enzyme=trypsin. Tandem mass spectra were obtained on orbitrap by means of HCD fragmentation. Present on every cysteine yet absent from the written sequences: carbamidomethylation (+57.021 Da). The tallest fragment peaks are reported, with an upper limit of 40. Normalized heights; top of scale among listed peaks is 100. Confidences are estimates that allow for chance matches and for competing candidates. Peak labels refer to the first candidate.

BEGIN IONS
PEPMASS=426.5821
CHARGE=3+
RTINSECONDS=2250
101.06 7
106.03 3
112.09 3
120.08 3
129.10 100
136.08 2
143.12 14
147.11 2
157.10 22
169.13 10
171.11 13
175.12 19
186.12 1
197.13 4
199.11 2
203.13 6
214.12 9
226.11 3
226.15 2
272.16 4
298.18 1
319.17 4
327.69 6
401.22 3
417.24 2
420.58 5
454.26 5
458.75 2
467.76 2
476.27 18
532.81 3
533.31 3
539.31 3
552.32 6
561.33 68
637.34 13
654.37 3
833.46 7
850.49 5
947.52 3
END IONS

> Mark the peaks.
y1 +R 175.12 | y3 +PE 401.22 | y5 +PR 654.37 | y5^2+ 327.69 | y7 +PV 850.49 | y8^2+ +T 476.27 | y9^2+ +L 532.81 | y10^2+ +G 561.33 | b2 +GV 157.10 | b3 +G 214.12 | b11^2+ 552.32 | y5-NH3 637.34 | y5-NH3^2+ 319.17 | y7-NH3 833.46 | y7-NH3^2+ 417.24 | y8-NH3^2+ 467.76 | a2 129.10 | a3 186.12 | prec-H2O^3+ 420.58 | internal GL-CO 143.12 | internal PV-CO 169.13 | internal GL 171.11 | internal PV 197.13 | internal TP 199.11 | internal GLT 272.16 | internal TPV 298.18 | immonium R-NH3 112.09 | y9^2+ M+1 533.31

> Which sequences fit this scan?
GVGLTPVPRPER (99%)